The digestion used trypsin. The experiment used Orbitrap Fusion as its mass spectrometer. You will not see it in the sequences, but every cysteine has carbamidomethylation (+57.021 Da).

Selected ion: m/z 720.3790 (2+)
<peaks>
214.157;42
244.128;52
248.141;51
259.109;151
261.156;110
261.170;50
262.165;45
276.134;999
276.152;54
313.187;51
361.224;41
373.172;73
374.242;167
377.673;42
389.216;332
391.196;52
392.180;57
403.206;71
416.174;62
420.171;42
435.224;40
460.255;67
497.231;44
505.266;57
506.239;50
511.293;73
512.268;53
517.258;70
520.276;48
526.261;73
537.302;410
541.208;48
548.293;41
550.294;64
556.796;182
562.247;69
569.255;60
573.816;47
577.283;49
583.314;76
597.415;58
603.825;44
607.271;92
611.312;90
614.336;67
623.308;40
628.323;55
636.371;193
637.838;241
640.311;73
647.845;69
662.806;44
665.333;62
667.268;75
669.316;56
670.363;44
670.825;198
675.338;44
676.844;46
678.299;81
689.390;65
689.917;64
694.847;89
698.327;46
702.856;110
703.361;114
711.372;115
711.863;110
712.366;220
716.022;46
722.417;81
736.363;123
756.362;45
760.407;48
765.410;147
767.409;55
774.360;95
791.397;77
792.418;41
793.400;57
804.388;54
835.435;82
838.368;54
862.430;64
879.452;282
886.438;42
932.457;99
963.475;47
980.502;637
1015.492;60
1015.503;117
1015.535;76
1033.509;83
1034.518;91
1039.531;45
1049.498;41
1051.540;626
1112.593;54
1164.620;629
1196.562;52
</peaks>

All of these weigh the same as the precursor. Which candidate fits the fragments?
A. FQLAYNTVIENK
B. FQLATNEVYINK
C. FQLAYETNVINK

B, i.e. FQLATNEVYINK. Matched b and y ion counts: 8 for A, 14 for B and 9 for C.

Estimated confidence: very strong, 99%
Fragment matches: 276.134 -> b2, 980.502 -> y8, 1164.620 -> y10, 1051.540 -> y9, 537.302 -> y4, 389.216 -> b3, 879.452 -> y7, 637.838 -> y11-H2O(2+), 636.371 -> y5, 374.242 -> y3, 259.109 -> b2-NH3, 765.410 -> y6, 711.372 -> p-H2O(2+), 261.156 -> y2, 711.863 -> p-NH3(2+), 1034.518 -> y9-NH3, 460.255 -> b4, 862.430 -> y7-NH3, 416.174 -> int ATNE, 392.180 -> int EVY, 505.266 -> int EVYI, 804.388 -> b7, 244.128 -> y2-NH3, 391.196 -> int YIN, 248.141 -> a2, 313.187 -> int QLA, 520.276 -> y4-NH3, 573.816 -> y10-H2O(2+), 963.475 -> y8-NH3, 675.338 -> b6, 886.438 -> b8-NH3, 361.224 -> a3, 1049.498 -> b9-NH3